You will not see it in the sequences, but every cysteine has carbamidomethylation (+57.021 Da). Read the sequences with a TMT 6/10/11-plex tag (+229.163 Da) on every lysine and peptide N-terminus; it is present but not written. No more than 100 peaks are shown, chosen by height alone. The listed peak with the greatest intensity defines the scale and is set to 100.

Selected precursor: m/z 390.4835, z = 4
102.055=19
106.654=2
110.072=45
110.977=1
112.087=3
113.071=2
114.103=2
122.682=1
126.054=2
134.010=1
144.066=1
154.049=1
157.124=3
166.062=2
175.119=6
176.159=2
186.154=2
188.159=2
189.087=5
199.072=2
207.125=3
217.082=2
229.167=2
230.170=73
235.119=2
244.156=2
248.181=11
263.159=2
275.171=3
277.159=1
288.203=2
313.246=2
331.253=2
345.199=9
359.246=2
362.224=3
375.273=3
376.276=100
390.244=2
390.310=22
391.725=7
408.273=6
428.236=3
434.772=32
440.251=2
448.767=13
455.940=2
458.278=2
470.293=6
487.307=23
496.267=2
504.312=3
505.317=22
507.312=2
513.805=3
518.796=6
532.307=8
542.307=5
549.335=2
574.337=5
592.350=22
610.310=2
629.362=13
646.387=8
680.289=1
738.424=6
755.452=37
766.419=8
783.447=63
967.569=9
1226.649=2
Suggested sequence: YRPHLASEK
ID confidence: 99%
Mass error: +1.0 ppm; Share of listed intensity explained: 74%; Protein: Tyrosine-protein kinase BTK (BTK, Q06187); Residues: 617-625; Taxon: Homo sapiens; Termini: one end was not made by the enzyme
Ions assigned: 102.06 Imm-E, 110.07 Imm-H, 112.09 Imm-R-17, 189.09 internal SE-28, 199.07 internal SE-18, 207.13 internal PH-28, 217.08 internal SE, 230.17 tag ion, 235.12 internal PH, 244.16 y2-18^2+, 275.17 b2^2+, 359.25 y1-17, 376.28 y1, 440.25 b5-17^2+, 448.77 b5^2+, 487.31 y2-18, 505.32 y2, 518.80 b7-18^2+, 532.31 b2-17, 549.34 b2, 574.34 y3-18, 592.35 y3, 629.36 b3-17, 646.39 b3, 755.45 a4, 766.42 b4-17, 783.45 b4, 967.57 b6

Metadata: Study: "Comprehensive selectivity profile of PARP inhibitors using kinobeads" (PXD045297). Species of origin: Homo sapiens. Experimental condition: material: lysate mix of HEK293, K-562, HepG2 cells and placenta; method: kinobeads pull-down, TMT labelled. The peptides result from digestion with trypsin.